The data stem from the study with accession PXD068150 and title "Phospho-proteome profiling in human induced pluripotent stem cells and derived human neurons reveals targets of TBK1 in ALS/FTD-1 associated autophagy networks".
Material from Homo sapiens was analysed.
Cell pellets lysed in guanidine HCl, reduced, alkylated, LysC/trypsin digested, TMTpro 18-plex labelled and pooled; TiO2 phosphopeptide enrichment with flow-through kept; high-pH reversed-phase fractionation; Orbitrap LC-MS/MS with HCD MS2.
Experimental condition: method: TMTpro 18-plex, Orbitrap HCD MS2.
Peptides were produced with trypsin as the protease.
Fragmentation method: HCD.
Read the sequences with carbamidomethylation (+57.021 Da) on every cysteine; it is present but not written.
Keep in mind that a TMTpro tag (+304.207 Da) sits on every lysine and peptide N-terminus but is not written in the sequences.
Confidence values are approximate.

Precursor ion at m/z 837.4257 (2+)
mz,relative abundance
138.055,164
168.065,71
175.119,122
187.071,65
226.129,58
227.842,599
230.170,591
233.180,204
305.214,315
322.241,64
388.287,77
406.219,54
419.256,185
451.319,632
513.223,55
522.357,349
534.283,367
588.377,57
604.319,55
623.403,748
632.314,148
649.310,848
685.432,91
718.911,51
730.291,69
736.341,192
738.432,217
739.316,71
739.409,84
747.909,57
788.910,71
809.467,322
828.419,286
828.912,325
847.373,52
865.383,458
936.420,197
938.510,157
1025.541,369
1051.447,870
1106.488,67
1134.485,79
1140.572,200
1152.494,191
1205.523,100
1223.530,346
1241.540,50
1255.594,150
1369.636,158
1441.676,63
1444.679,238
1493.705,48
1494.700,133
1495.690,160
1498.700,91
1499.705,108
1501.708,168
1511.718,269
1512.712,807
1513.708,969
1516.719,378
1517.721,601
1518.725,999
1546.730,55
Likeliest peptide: NDDSEADTAK
Probability: 99%
Modified residues: only the fixed ones
Theoretical neutral mass: 1672.8401 Da
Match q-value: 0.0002
Protein: Telomere-associated protein RIF1 (RIF1, Q5UIP0)
Position in protein: 1949-1958
Peak assignments: 451.319 (y1 +K), 522.357 (y2 +A), 623.403 (y3 +T), 738.432 (y4 +D), 809.467 (y5 +A), 938.510 (y6 +E), 1025.541 (y7 +S), 1140.572 (y8 +D), 1255.594 (y9 +D), 419.256 (b1 +N), 534.283 (b2 +D), 649.310 (b3 +D), 736.341 (b4 +S), 865.383 (b5 +E), 936.420 (b6 +A), 1051.447 (b7 +D), 1152.494 (b8 +T), 1223.530 (b9 +A), 847.373 (b5-H2O), 1134.485 (b8-H2O), 1205.523 (b9-H2O), 828.419 (prec-H2O^2), 828.912 (prec-NH3^2), 187.071 (internal-AD), 305.214 (intact tag)